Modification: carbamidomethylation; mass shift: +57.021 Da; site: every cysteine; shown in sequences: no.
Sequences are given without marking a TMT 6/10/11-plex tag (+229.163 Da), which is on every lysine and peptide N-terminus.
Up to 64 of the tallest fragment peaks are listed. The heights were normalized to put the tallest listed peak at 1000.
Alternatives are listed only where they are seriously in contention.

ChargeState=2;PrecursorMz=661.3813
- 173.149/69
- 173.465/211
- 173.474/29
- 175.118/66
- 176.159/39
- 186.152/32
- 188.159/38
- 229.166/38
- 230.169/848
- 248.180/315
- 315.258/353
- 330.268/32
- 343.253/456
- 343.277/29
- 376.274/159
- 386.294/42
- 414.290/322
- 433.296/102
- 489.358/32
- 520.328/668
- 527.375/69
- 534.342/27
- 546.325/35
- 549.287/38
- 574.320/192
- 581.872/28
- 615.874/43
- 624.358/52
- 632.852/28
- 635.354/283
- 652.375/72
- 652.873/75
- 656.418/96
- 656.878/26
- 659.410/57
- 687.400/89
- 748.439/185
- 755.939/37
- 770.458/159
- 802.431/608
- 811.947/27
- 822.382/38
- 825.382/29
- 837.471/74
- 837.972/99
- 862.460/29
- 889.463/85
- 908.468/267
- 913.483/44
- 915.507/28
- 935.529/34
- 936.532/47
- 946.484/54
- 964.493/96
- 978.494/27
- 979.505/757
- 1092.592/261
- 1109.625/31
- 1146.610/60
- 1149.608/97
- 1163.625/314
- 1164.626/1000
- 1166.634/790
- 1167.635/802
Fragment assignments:
376.274,y1
433.296,y2
520.328,y3
635.354,y4
748.439,y5
908.468,y6
979.505,y7
343.253,b1
414.290,b2
574.320,b3
687.400,b4
802.431,b5
889.463,b6
946.484,b7
315.258,a1
386.294,a2
546.325,a3
659.410,a4
652.375,parent-H2O++
230.169,cleaved tag
652.873,parent-H2O++ iso1
Sequence: IACLDSGK (99%)
Modified residues: only the fixed ones
Elemental formula: C51[13C]8H102N12[15N]2O17S
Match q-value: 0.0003
Measured neutral mass: 1320.748 Da

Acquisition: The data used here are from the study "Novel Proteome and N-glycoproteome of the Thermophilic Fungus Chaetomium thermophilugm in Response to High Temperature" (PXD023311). Derived from Thermochaetoides thermophila. The enzyme used for digestion was trypsin. The instrument was Q Exactive Plus, and the fragmentation method was HCD.